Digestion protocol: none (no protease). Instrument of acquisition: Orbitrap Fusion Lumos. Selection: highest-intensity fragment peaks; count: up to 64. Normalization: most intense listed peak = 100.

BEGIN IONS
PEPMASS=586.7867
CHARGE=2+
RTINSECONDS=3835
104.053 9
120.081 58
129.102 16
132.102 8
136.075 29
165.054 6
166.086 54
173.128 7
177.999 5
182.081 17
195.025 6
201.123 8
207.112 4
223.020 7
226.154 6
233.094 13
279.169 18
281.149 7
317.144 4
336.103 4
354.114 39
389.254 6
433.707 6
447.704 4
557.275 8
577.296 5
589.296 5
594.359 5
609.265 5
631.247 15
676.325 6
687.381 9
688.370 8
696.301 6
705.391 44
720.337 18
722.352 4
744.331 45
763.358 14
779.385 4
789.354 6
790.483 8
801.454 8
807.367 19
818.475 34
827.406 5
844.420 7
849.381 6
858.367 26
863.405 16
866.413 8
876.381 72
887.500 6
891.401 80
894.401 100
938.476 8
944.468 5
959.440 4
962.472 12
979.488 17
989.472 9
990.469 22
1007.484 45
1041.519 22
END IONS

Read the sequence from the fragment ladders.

The precursor, m/z 586.7867 with charge state 2+, has neutral mass 1171.559 Da.

y series read C-terminus first; origin at water plus a proton (19.018):
y1 166.086: +147.068 = F
y2 279.169: +113.083 = L/I
y(n) 944.468: +665.299 = unidentified residues
y(n) 1041.519: +97.051 = P
From the last y ion to the intact peptide (MH+): 131.05 = M

b series read N-terminus first; origin at a proton (1.007):
b(n) 557.275: +556.268 = unidentified residues
b(n) 720.337: +163.062 = Y
b(n) 807.367: +87.030 = S
b(n) 894.401: +87.034 = S
b(n) 1007.484: +113.083 = L/I
Remainder from the last b ion to MH+ minus water: 147.07 = F

b 557.275 plus y 944.468 differs from the neutral mass plus two protons by 328.17 = unidentified residues

Sequence with mass gaps: MP<gap 328.17>YSSLF. L is written for L/I.

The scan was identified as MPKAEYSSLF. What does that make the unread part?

KAE accounts for the 328.17 gap (calc. 328.175).
Its calculated mass is 1171.558 Da, and the precursor gives 1171.559.

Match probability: 0.99
Assignments:
Imm-M	104.053
Imm-F	120.081
Imm-Y	136.075
y1	166.086
internal-SL-CO	173.128
internal-SL	201.123
internal-PK	226.154
y2	279.169
b8(2+)	447.704
b5	557.275
internal-PKAEY	589.296
internal-PKAEYS	676.325
b6	720.337
b7-H2O	789.354
b7	807.367
b8	894.401
y8	944.468
a9	979.488
b9-H2O	989.472
b9	1007.484
y9	1041.519
Apparently also in the isolation window: M(ox)PRDDIFVY, charge 2, m/z 586.28; its peaks: y1 182.081, y2 281.149, b5 631.247, b6 744.331, b7 891.401, b8 990.469